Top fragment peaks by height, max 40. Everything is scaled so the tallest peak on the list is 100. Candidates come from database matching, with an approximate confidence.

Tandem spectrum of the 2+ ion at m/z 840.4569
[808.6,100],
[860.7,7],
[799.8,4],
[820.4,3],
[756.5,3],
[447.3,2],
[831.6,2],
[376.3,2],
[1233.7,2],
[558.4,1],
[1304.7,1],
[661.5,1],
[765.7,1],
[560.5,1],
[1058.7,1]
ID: (+229.16)-AQEM(+15.99)DAQTIAK(+229.16)
Probability correct: 90%
Formula: C65[13C]8H124N16[15N]2O24S
Theoretical neutral mass: 1678.8966 Da
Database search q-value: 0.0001
Protein: Kinesin-like protein KIF15 (KIF15, Q9NS87)
Taxon: Homo sapiens
Neutral mass: 1678.899 Da
Fragment annotation:
  376.3 y1
  447.3 y2
  560.5 y3
  661.5 y4
  860.7 y6
  558.4 b3
  820.4 b5
  1304.7 b10

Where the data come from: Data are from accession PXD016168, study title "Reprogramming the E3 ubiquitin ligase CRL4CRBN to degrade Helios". This sample is of Homo sapiens origin. Experimental condition: run type: fraction series; strain: Jurkat; material: cells; health: T-cell acute lymphoblastic leukemia cell line; time: 4 hours; tmt channels: vehicle (DMSO) x3, ALV1 1 µM, ALV2 1 µM; fraction: 17. Proteins were digested with trypsin. Recorded with CID fragmentation (instrument: Orbitrap Fusion Lumos). Fragment tolerance: 0.5 m/z.